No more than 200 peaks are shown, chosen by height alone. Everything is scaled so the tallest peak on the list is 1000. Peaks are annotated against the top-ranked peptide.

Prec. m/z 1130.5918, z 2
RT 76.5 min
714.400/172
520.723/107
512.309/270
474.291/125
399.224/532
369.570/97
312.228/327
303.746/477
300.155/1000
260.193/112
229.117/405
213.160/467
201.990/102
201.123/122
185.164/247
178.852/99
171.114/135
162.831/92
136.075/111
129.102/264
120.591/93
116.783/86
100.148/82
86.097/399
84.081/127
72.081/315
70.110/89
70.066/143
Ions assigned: b3+ at 300.155 | b4+ at 399.224 | internal VL at 213.160 | b2+ at 229.117 | Imm-L/I at 86.097 | internal VLV at 312.228 | Imm-V at 72.081 | b5+ at 512.309 | y1-H2O+ at 129.102 | internal VL-CO at 185.164 | internal AV at 171.114 | Imm-K-NH3 at 84.081 | y4+ at 474.291 | a2+ at 201.123 | y2+ at 260.193
Potential peptides: {"DLAVLVDDSIDQQQVFDVIK": 0.90}
Elemental formula: C100H162N24O35; Matched intensity: 73%; Cleavages seen: 6 of 19; Source protein: Phenylalanine--tRNA ligase beta subunit (pheT, A0A3F3H4E8); Protein positions: 733-752; Organism: Fructobacillus tropaeoli; Order not shown by the fragments: D1-L2, V6-F16, D17-V18, I19-K20

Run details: The sample is from Fructobacillus tropaeoli. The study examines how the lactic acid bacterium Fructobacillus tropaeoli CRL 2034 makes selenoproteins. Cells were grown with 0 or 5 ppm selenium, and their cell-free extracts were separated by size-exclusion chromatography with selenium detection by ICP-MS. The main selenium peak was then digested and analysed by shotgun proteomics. Experimental condition: strain: CRL 2034; material: cell-free extract; medium: MRSf; time: 24 h growth; extract: size-exclusion chromatography selenium peak fraction, trypsin digest. The digest was prepared with trypsin. Instrument: Q Exactive HF (fragmentation by HCD).